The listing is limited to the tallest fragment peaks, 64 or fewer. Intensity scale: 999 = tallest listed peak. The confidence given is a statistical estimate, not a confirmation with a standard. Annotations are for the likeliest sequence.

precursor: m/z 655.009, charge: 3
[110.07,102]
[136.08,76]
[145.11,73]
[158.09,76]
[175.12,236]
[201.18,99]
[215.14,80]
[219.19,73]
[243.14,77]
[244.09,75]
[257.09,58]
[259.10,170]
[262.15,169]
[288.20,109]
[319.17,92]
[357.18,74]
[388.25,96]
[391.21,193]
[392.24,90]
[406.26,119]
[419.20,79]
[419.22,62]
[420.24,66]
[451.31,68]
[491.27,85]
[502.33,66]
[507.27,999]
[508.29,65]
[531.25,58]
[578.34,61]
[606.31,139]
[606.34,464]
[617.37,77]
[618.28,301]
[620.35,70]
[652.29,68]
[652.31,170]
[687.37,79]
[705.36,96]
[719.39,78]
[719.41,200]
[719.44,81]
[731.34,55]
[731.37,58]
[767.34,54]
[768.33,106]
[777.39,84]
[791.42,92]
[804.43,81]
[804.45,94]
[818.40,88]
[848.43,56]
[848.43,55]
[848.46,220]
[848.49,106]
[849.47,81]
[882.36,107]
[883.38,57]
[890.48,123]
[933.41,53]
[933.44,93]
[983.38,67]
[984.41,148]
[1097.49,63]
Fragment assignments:
175.12 → y(1) +R
618.28 → y(5)
731.37 → y(6) +L
818.40 → y(7) +S
933.41 → y(8) +D
406.26 → b(1) +[+304.2054]-T
705.36 → b(4) +PDS
804.45 → b(5) +V
158.09 → y(1)-NH3
357.18 → y(6)-H2O++
687.37 → b(4)-H2O
Proposed peptide: [+304.2054]-TPDSVIIDSLGQEER (prob. 0.99)
Theoretical neutral mass: 1962.0213 Da | Share of listed intensity explained: 17% | Bonds covered: 8 of 14 | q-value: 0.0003 | Precursor neutral mass: 1962.005 Da

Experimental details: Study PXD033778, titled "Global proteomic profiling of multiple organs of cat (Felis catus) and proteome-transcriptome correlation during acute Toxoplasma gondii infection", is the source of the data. This one is from Felis catus. Experimental condition: time: 7 days post-infection. The digesting enzyme was trypsin. Source instrument: TripleTOF 5600.